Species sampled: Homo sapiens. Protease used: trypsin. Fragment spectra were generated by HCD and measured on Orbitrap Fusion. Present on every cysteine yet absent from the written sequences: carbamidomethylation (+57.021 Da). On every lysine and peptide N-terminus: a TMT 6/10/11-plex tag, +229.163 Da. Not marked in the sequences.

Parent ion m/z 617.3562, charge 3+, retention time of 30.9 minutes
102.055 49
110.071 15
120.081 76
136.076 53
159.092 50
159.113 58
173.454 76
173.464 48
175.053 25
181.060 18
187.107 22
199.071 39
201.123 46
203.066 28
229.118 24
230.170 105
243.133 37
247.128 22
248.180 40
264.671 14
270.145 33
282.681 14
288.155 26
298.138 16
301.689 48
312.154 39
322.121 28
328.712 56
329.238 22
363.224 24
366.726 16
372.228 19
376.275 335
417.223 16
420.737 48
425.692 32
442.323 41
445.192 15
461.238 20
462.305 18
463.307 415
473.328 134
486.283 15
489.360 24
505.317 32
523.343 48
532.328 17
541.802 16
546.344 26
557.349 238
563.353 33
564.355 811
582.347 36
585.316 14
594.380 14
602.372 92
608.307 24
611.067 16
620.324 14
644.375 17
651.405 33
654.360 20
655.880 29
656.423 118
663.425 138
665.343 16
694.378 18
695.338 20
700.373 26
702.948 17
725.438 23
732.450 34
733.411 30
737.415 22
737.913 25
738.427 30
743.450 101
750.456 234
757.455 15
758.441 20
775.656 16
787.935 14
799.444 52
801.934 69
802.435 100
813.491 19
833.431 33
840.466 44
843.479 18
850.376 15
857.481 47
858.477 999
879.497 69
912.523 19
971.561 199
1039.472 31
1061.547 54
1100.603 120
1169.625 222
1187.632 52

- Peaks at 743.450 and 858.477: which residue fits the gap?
  The peaks are 115.027 apart, matching aspartate (D) with residue mass 115.027.

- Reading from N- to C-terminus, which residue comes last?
  K, lysine.

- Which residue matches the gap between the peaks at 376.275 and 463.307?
  Gap 87.032: serine (S), residue mass 87.032.

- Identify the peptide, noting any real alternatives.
  1. VLDVSDLESVTSK (99%)

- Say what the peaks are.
  - y1, 376.28
- y2, 463.31
- y3, 564.36
- y3^2, 282.68
- y4, 663.43
- y5, 750.46
- y6, 879.50
- b1, 329.24
- b2, 442.32
- b3, 557.35
- b4, 656.42
- b5, 743.45
- b6, 858.48
- b7, 971.56
- b8, 1100.60
- b9, 1187.63
- y3-18, 546.34
- y5-18, 732.45
- y5-18^2, 366.73
- b5-18, 725.44
- b6-18, 840.47
- b9-18, 1169.63
- VS-28 internal, 159.11
- VS internal, 187.11
- VT internal, 201.12
- SD internal, 203.07
- LD internal, 229.12
- LE internal, 243.13
- SVT-18 internal, 270.15
- SVT internal, 288.16
- SDLE internal, 445.19
- imm. E, 102.06
- whole tag, 230.17

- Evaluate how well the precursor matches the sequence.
  The deviation from the calculated m/z of 617.3556 is +1.0 ppm.